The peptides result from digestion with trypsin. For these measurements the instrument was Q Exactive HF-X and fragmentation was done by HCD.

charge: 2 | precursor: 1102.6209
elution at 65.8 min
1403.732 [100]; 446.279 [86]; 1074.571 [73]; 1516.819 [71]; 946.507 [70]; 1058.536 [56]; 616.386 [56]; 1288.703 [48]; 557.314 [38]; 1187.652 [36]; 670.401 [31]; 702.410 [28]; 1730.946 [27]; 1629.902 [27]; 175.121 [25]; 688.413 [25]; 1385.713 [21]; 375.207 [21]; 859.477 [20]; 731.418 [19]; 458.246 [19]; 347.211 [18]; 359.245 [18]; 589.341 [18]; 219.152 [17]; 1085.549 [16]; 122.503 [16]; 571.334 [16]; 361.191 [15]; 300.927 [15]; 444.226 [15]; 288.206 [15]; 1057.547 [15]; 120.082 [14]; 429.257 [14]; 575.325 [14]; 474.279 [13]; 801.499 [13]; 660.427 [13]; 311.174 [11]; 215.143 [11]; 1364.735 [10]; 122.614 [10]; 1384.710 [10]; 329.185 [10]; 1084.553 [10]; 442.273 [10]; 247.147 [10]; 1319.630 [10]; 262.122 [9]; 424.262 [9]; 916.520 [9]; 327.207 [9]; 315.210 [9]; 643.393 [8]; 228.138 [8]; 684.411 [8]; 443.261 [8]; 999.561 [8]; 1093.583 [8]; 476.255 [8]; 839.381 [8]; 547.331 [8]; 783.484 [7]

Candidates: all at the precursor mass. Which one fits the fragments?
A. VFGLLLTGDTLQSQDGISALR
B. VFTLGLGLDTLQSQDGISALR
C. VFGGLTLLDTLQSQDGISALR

Answer: C

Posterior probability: 99%
Peak labels:
immonium F	120.082
y1	175.121
int LT	215.143
a2	219.152
int GGL	228.138
b2	247.147
int FGG	262.122
y2	288.206
int LQS-18	311.174
int LQS	329.185
y3	359.245
b4	361.191
int FGGL	375.207
y4	446.279
b5	474.279
a6	547.331
b6-18	557.314
b6	575.325
y6	616.386
b7-18	670.401
b7	688.413
y7	731.418
b8-18	783.484
b8	801.499
y8	859.477
b9	916.520
y9	946.507
b10-18	999.561
y10-17	1057.547
y10	1074.571
y11	1187.652
y12	1288.703
y13-18	1385.713
y13	1403.732
y14	1516.819
y15	1629.902
y16	1730.946